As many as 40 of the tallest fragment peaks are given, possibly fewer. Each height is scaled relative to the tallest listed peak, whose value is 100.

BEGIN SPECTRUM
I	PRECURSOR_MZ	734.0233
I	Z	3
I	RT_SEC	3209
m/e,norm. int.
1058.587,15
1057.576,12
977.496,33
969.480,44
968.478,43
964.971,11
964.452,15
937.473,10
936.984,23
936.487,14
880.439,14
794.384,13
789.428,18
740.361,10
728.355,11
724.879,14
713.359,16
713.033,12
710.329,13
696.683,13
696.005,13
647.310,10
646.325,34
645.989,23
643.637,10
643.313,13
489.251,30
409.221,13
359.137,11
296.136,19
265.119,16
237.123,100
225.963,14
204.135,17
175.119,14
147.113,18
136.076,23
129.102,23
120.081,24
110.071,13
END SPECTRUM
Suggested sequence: TYPNM[Oxidation]PLKDFPGIETFEGK
Match confidence: 0.85
Modified residues: oxidation on M5 | Calculated mass: 2199.0558 Da | Error: -3.5 ppm | Measured neutral mass: 2199.048 Da | Cleavage: one end was not made by the enzyme
Peak assignments: 120.081 (Imm-F), 129.102 (y1-H2O), 136.076 (Imm-Y), 147.113 (y1), 204.135 (y2), 237.123 (a2), 265.119 (b2), 359.137 (internal PNM[Oxidation]), 489.251 (y9++), 645.989 (y17+++), 646.325 (y17+++ 13C), 710.329 (y6), 728.355 (precursor-NH3+++), 789.428 (y14++), 880.439 (y8), 936.487 (y17-CH4SO++), 936.984 (y17-CH4SO++ 13C), 968.478 (y17++), 977.496 (y9)

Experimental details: Organism: Scophthalmus maximus. Conditions of this sample: material: liver lipid droplets; time: 48 hours post-injection; treatment: PBS injection (control). The protease here was trypsin. Fragmentation was carried out by HCD, with Q Exactive HF as the instrument.